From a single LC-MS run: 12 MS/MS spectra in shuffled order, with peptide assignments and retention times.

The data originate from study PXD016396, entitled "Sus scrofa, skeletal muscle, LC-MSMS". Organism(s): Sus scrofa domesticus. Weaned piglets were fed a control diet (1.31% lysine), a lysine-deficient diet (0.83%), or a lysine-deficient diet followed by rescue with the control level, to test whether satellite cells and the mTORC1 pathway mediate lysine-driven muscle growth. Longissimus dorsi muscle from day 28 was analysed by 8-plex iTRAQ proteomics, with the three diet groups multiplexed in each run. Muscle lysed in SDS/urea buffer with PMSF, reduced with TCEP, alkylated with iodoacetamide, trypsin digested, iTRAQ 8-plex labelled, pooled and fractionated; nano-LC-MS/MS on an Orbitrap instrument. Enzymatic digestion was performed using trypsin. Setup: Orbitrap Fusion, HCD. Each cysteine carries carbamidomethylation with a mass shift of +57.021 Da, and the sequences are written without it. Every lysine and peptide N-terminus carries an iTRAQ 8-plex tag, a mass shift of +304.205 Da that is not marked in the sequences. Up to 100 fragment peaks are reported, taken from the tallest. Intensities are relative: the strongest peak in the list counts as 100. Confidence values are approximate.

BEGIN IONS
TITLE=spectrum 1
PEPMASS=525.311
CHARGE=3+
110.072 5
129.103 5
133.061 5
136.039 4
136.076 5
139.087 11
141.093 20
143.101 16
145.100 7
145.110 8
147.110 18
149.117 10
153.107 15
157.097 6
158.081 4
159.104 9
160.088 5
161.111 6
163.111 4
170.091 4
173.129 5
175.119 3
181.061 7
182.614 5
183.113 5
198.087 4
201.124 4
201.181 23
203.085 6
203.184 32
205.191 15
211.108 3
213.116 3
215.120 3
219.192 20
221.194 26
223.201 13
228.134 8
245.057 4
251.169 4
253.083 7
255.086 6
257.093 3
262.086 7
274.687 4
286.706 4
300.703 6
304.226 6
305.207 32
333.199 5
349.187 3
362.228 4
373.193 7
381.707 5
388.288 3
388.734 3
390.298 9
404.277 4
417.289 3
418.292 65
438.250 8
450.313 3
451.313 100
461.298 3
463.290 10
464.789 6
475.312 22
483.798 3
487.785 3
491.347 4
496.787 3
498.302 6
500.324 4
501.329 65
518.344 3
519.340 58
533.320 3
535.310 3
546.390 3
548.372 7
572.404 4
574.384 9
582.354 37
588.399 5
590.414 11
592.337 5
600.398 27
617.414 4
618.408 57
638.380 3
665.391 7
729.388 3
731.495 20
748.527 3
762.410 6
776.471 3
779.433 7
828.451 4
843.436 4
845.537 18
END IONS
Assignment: LTVLNM(ox)MK
Confidence in the match: 0.99
Assignments: 451.313 (y1), 418.292 (b1), 501.329 (b2-H2O), 519.340 (b2), 618.408 (b3), 582.354 (y2), 305.207 (intact tag), 600.398 (b3-H2O), 731.495 (b4), 845.537 (b5), 590.414 (a3), 390.298 (a1), 228.134 (int. LN), 779.433 (y4-CH4SO), 665.391 (y3-CH4SO), 491.347 (a2), 843.436 (y4), 729.388 (y3)
Retention time: 54.2 min

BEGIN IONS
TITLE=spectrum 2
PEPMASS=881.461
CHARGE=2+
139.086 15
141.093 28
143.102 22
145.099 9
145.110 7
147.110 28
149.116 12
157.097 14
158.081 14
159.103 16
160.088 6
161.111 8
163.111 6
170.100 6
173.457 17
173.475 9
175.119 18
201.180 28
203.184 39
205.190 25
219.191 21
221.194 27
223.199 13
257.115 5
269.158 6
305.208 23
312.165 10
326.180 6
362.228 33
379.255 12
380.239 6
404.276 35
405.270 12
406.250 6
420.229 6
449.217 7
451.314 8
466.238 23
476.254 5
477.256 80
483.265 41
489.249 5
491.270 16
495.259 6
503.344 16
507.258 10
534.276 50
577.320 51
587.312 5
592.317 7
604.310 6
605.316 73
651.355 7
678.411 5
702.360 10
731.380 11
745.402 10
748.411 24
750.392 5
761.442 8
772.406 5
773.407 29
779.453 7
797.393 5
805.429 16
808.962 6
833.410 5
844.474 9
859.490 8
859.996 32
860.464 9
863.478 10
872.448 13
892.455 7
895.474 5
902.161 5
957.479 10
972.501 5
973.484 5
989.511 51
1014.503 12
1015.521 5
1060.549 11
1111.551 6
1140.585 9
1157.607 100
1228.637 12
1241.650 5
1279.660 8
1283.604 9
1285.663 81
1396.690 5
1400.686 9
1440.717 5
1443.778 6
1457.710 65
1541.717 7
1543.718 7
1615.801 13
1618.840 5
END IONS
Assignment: GDGAPAPSGPPAPGPGR
Confidence in the match: 0.99
Assignments: 1157.607 (y13), 1285.663 (y15), 477.256 (b2), 605.316 (b4), 577.320 (a4), 989.511 (y11), 534.276 (b3), 483.265 (y5), 362.228 (b1), 773.407 (b6), 748.411 (y8), 466.238 (y5-NH3), 175.119 (y1), 805.429 (y9), 872.448 (p-H2O++), 1014.503 (b9), 1228.637 (y14), 1060.549 (y12), 731.380 (y8-NH3), 507.258 (int. PAPSGP), 957.479 (b8), 312.165 (y3-NH3), 702.360 (b5), 1400.686 (y16), 1140.585 (y13-NH3), 1279.660 (b12), 892.455 (y10), 651.355 (y7), 1111.551 (b10), 495.259 (y11++), 972.501 (y11-NH3), 587.312 (b4-H2O)
Retention time: 26.6 min

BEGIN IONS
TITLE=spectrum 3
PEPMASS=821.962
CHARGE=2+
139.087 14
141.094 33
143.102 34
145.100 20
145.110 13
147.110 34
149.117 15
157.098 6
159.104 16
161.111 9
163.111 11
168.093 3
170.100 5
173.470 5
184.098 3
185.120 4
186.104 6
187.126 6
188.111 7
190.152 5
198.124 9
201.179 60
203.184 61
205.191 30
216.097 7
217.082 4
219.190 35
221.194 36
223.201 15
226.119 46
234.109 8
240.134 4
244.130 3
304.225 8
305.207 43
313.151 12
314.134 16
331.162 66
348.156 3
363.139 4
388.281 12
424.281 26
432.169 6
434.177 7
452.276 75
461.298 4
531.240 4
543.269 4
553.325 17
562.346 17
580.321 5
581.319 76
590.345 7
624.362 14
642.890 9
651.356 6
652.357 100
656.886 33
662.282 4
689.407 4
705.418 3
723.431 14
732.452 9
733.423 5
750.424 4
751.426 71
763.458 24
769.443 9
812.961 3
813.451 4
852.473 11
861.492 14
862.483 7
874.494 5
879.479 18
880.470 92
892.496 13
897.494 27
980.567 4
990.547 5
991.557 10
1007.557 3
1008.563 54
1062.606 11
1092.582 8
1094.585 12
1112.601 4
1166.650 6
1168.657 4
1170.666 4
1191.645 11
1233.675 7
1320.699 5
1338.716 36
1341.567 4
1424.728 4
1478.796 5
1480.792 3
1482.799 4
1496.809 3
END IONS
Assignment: FEAVEKPQS
Confidence in the match: 0.99
Assignments: 652.357 (b3), 880.470 (b5), 581.319 (b2), 452.276 (b1), 751.426 (b4), 331.162 (y3), 226.119 (int. PQ), 656.886 (b6++), 424.281 (a1), 763.458 (y4), 553.325 (a2), 562.346 (int. EK), 314.134 (y3-NH3), 624.362 (a3), 723.431 (a4), 892.496 (y5), 313.151 (y3-H2O), 1062.606 (y7), 1191.645 (y8), 852.473 (a5), 991.557 (y6), 732.452 (int. AVEK), 198.124 (int. PQ-CO), 769.443 (b8++), 234.109 (y2), 216.097 (y2-H2O), 733.423 (b4-H2O), 874.494 (y5-H2O), 217.082 (y2-NH3), 813.451 (p-NH3++), 812.961 (p-H2O++), 705.418 (b7++)
Retention time: 41.1 min

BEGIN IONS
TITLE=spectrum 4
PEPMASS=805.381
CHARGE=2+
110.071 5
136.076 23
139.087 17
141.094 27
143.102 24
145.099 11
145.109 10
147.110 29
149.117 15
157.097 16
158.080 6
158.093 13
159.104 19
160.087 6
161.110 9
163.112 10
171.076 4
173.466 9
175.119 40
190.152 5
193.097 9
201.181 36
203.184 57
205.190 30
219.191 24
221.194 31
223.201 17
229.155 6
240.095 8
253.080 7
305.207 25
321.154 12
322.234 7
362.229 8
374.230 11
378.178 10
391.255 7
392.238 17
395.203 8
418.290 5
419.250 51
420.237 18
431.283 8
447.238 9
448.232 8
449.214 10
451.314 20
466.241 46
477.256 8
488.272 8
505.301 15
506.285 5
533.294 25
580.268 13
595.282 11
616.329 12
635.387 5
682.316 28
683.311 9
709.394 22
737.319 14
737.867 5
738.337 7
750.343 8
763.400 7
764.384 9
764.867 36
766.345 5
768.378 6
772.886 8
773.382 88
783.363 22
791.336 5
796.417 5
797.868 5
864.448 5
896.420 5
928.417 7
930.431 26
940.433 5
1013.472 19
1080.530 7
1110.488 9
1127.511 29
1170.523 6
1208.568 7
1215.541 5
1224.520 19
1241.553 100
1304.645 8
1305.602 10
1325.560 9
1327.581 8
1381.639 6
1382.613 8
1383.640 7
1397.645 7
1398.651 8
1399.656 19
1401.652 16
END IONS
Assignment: NNM(ox)FTSEAGYR
Confidence in the match: 0.99
Assignments: 773.382 (p-CH4SO++), 419.250 (b1), 466.241 (y4), 175.119 (y1), 1127.511 (b7-NH3), 682.316 (y6), 930.431 (y8), 533.294 (b2), 136.076 (Y immonium), 783.363 (y7), 1013.472 (y9-CH4SO), 505.301 (a2), 158.093 (y1-NH3), 321.154 (y2-NH3), 595.282 (y5), 378.178 (y3-NH3), 449.214 (y4-NH3), 395.203 (y3), 448.232 (y4-H2O), 763.400 (b4-CH4SO), 1080.530 (b7-CH4SO), 391.255 (a1), 766.345 (y7-NH3), 864.448 (b5-CH4SO)
Retention time: 31.5 min

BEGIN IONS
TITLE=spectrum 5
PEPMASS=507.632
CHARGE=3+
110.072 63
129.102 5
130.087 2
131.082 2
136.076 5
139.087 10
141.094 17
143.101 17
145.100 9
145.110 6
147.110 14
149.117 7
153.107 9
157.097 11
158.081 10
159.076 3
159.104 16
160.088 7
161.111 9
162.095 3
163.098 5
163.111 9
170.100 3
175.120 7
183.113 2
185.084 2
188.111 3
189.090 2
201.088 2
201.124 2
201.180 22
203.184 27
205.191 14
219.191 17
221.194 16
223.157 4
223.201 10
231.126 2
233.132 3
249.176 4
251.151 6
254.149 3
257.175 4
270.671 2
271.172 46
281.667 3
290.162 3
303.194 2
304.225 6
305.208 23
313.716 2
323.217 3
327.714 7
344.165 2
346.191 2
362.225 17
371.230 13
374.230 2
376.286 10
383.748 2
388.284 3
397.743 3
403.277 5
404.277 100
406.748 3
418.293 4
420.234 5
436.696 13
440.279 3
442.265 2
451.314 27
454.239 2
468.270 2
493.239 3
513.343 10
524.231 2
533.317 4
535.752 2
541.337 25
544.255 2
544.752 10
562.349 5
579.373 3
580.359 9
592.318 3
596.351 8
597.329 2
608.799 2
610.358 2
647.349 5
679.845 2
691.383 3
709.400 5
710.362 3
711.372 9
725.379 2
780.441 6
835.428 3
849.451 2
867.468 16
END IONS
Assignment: VHLSAEEK
Confidence in the match: 0.99
Assignments: 404.277 (b1), 110.072 (H immonium), 271.172 (b2++), 451.314 (y1), 541.337 (b2), 305.208 (intact tag), 362.225 (b4-H2O++), 867.468 (y5), 371.230 (b4++), 376.286 (a1), 513.343 (a2), 580.359 (y2), 327.714 (b3++), 780.441 (y4), 251.151 (int. HL), 709.400 (y3), 562.349 (y2-H2O), 397.743 (b5-H2O++), 406.748 (b5++), 691.383 (y3-H2O), 159.076 (int. SA), 183.113 (int. LS-H2O), 201.088 (int. AE), 201.124 (int. LS), 131.082 (int. SA-CO), 849.451 (y5-H2O)
Retention time: 24.2 min

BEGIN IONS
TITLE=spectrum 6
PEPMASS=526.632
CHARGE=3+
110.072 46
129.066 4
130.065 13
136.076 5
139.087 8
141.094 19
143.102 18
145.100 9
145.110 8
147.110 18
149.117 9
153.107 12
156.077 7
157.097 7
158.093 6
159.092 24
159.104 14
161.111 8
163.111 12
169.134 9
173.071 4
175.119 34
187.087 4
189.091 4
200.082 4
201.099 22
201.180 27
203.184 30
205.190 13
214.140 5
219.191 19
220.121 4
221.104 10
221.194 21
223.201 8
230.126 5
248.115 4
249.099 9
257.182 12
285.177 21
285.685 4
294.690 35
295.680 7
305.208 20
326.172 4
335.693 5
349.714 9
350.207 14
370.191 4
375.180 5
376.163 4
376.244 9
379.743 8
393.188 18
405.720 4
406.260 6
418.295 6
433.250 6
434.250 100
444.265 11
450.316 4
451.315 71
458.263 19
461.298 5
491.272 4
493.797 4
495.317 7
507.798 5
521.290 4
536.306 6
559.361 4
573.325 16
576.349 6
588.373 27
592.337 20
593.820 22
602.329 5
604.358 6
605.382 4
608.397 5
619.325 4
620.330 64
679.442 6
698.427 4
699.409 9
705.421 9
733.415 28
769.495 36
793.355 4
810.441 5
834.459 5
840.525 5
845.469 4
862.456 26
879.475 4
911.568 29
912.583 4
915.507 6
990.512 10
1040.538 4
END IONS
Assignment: EWLEQHK
Confidence in the match: 0.99
Assignments: 434.250 (b1), 451.315 (y1), 620.330 (b2), 110.072 (H immonium), 294.690 (y2++), 733.415 (b3), 588.373 (y2), 862.456 (b4), 159.092 (W immonium), 592.337 (a2), 305.208 (intact tag), 350.207 (y3-NH3++), 990.512 (b5), 699.409 (y3-NH3), 705.421 (a3), 406.260 (a1), 834.459 (a4), 845.469 (y4)
Retention time: 34.5 min

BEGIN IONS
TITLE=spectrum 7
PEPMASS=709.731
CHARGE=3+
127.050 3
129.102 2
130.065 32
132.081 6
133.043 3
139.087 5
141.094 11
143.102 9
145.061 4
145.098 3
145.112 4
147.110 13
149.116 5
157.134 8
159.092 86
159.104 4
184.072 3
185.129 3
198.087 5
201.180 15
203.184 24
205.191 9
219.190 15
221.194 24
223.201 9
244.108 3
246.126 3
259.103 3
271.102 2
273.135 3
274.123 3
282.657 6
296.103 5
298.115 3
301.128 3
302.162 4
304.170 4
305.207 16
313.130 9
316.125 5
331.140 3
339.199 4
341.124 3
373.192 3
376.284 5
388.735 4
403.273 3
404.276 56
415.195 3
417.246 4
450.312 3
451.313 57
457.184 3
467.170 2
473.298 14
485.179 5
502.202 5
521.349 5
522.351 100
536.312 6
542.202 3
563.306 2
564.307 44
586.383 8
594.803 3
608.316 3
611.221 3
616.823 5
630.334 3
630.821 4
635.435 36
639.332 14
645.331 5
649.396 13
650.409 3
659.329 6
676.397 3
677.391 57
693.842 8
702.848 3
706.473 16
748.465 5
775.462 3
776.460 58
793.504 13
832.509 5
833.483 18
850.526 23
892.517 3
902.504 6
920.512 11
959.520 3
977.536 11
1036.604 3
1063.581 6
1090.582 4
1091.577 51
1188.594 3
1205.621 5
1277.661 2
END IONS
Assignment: VCIVGSGNWGSAIAK
Confidence in the match: 0.99
Assignments: 522.351 (y2), 159.092 (W immonium), 776.460 (b4), 451.313 (y1), 677.391 (b3), 404.276 (b1), 1091.577 (b8), 564.307 (b2), 635.435 (y3), 850.526 (y6), 833.483 (b5), 706.473 (y4), 649.396 (a3), 793.504 (y5), 977.536 (b7), 920.512 (b6), 313.130 (int. WGS-H2O), 157.134 (int. AI-CO), 902.504 (b6-H2O), 536.312 (a2), 1063.581 (a8), 376.284 (a1), 748.465 (a4), 832.509 (y6-H2O), 316.125 (int. GSGN), 145.061 (int. GS), 133.043 (C(cam) immonium), 273.135 (int. NW-CO), 959.520 (b7-H2O), 331.140 (int. WGS), 185.129 (int. AI), 892.517 (a6), 301.128 (int. NW), 244.108 (int. WG), 259.103 (int. SGN), 127.050 (int. GS-H2O), 1036.604 (y7), 1277.661 (b9)
Retention time: 57.0 min

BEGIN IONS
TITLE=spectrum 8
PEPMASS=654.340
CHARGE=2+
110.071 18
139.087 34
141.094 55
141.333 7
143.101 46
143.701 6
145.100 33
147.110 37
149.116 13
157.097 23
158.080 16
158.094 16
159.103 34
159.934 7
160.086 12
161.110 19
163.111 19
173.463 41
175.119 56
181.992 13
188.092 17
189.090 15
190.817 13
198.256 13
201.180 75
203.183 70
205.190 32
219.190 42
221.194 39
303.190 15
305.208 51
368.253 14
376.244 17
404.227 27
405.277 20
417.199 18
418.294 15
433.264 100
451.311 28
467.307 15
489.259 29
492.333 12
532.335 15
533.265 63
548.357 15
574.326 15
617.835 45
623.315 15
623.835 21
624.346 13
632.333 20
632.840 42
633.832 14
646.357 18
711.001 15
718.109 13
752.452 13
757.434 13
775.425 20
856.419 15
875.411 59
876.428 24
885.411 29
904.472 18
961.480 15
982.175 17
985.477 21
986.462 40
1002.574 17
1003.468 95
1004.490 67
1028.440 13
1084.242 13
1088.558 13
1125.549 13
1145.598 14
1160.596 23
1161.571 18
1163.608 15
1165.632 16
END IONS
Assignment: QVQDETQR
Confidence in the match: 0.95
Assignments: 433.264 (b1), 533.265 (y4), 875.411 (y7), 175.119 (y1), 404.227 (y3), 775.425 (b4), 405.277 (a1), 904.472 (b5), 158.094 (y1-NH3), 532.335 (b2)
Retention time: 14.4 min

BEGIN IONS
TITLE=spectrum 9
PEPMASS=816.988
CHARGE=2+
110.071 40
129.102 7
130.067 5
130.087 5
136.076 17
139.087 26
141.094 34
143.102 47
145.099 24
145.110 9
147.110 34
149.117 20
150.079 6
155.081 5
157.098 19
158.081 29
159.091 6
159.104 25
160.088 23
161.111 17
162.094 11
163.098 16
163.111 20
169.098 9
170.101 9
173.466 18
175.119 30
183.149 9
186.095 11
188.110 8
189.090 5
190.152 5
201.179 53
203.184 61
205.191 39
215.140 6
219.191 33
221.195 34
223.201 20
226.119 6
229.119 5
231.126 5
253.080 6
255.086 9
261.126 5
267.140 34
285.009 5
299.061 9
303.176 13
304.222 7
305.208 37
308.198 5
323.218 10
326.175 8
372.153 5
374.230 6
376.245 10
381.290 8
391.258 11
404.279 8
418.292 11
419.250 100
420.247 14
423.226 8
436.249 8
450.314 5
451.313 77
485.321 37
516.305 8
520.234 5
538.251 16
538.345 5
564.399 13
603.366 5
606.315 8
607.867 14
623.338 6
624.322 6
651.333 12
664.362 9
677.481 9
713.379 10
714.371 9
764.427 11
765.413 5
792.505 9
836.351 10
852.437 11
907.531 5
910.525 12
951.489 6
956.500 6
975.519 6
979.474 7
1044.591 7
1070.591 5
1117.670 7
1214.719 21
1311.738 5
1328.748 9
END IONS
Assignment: NPPIDDLIK
Confidence in the match: 0.99
Assignments: 419.250 (b1), 451.313 (y1), 305.208 (intact tag), 1214.719 (y8), 607.867 (y8++), 564.399 (y2), 391.258 (a1), 792.505 (y4), 677.481 (y3), 516.305 (b2), 1117.670 (y7), 956.500 (b6), 907.531 (y5)
Retention time: 50.4 min

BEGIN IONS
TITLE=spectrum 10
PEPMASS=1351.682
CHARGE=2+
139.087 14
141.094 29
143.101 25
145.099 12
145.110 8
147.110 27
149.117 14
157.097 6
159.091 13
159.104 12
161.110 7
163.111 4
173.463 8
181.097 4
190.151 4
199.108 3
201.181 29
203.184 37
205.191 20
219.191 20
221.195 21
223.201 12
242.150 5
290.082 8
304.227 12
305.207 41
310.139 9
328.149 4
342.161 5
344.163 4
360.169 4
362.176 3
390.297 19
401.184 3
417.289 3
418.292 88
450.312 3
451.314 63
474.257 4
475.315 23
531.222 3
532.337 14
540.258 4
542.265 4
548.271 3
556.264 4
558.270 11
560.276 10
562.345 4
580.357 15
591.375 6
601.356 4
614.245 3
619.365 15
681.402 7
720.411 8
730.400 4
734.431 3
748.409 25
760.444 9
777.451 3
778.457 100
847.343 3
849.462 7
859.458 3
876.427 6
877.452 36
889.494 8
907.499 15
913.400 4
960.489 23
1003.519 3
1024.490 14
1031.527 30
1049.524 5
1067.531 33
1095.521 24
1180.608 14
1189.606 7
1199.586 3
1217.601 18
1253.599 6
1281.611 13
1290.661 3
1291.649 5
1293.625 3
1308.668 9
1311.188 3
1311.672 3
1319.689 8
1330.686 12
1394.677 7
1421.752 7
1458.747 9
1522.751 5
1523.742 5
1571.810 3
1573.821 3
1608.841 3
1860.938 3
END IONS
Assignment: IGGSEEM(ox)AWLQICEPTEK
Confidence in the match: 0.99
Assignments: 778.457 (y4), 418.292 (b1), 451.314 (y1), 877.452 (b6), 1067.531 (y6), 1031.527 (b8-CH4SO), 748.409 (b5), 1095.521 (b8), 475.315 (b2), 960.489 (b7-CH4SO), 390.297 (a1), 1217.601 (b9-CH4SO), 580.357 (y2), 619.365 (b4), 907.499 (y5), 1024.490 (b7), 532.337 (b3), 1180.608 (y7), 1281.611 (b9), 159.091 (W immonium), 1330.686 (b10-CH4SO), 1458.747 (b11-CH4SO), 310.139 (int. EPT-H2O), 1308.668 (y8), 760.444 (y4-H2O), 889.494 (y5-H2O), 720.411 (a5), 681.402 (y3), 1421.752 (y9), 849.462 (a6), 1394.677 (b10), 1253.599 (a9), 591.375 (a4), 242.150 (int. LQ), 1049.524 (y6-H2O), 1291.649 (y8-NH3), 1523.742 (b11 iso1), 1522.751 (b11), 601.356 (b4-H2O), 730.400 (b5-H2O), 328.149 (int. EPT), 562.345 (y2-H2O), 181.097 (int. PT-H2O), 199.108 (int. PT), 1290.661 (y8-H2O), 531.222 (int. QICE)
Retention time: 59.6 min

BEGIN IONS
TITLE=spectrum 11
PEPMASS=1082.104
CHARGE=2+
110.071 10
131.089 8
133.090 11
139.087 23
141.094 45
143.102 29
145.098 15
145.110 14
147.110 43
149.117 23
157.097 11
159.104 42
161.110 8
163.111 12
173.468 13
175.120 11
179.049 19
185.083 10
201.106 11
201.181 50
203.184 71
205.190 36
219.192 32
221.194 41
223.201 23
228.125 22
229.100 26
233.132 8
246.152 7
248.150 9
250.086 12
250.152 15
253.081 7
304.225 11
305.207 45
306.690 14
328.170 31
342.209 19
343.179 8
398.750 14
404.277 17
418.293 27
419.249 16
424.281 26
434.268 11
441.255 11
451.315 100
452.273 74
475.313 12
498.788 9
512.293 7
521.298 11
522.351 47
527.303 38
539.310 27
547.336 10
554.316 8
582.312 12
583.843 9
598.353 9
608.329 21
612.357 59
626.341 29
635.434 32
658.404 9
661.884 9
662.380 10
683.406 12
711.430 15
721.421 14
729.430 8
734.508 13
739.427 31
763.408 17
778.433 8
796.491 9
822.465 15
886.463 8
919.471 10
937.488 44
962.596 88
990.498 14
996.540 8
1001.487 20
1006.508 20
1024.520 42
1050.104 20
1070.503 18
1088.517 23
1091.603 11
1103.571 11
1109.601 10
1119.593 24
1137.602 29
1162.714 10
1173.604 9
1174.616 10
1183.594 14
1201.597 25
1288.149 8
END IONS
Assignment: FSSLM(ox)DSIPMVLAK
Confidence in the match: 0.99
Assignments: 451.315 (y1), 962.596 (y6), 452.273 (b1), 522.351 (y2), 937.488 (b6-CH4SO), 1024.520 (b7-CH4SO), 635.434 (y3), 328.170 (int. PMV), 739.427 (b4), 1137.602 (b8-CH4SO), 626.341 (b3), 539.310 (b2), 424.281 (a1), 1201.597 (b8), 1088.517 (b7), 608.329 (b3-H2O), 1050.104 (p-CH4SO++), 1001.487 (b6), 1070.503 (b7-H2O), 711.430 (a4), 822.465 (b5-CH4SO), 1183.594 (b8-H2O), 721.421 (b4-H2O), 734.508 (y4), 521.298 (b2-H2O), 1162.714 (y8), 1174.616 (a8 iso1), 598.353 (a3), 1173.604 (a8), 886.463 (b5)
Retention time: 65.0 min

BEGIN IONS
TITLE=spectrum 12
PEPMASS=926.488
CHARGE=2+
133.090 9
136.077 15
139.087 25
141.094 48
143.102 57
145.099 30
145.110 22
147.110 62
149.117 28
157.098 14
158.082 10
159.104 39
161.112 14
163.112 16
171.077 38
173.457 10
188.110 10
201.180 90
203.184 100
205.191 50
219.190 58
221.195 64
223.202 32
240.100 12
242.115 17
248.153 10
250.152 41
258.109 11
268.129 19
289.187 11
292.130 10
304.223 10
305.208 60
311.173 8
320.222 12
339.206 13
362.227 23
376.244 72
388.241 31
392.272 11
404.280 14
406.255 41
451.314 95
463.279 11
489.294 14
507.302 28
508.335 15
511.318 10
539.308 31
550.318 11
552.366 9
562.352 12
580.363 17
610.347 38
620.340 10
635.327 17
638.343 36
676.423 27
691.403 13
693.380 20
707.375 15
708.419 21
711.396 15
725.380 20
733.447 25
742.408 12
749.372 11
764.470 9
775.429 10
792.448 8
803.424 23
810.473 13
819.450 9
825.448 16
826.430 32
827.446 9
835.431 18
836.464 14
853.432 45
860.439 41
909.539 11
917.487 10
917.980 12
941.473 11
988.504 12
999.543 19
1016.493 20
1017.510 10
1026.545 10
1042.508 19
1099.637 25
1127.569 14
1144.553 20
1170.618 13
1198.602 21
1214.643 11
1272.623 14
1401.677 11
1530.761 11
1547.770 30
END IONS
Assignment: TTMSQYQQEK
Confidence in the match: 0.99
Assignments: 451.314 (y1), 305.208 (intact tag), 853.432 (b5), 406.255 (b1), 610.347 (a3), 638.343 (b3), 507.302 (b2), 708.419 (y3), 1144.553 (b7), 725.380 (b4), 1016.493 (b6), 999.543 (y5), 835.431 (b5-H2O), 580.363 (y2), 136.077 (Y immonium), 707.375 (b4-H2O), 489.294 (b2-H2O), 836.464 (y4), 1272.623 (b8), 691.403 (y3-NH3), 917.980 (p-NH3++), 562.352 (y2-H2O), 988.504 (a6), 1214.643 (y7), 1401.677 (b9), 917.487 (p-H2O++), 620.340 (b3-H2O), 819.450 (y4-NH3)
Retention time: 31.2 min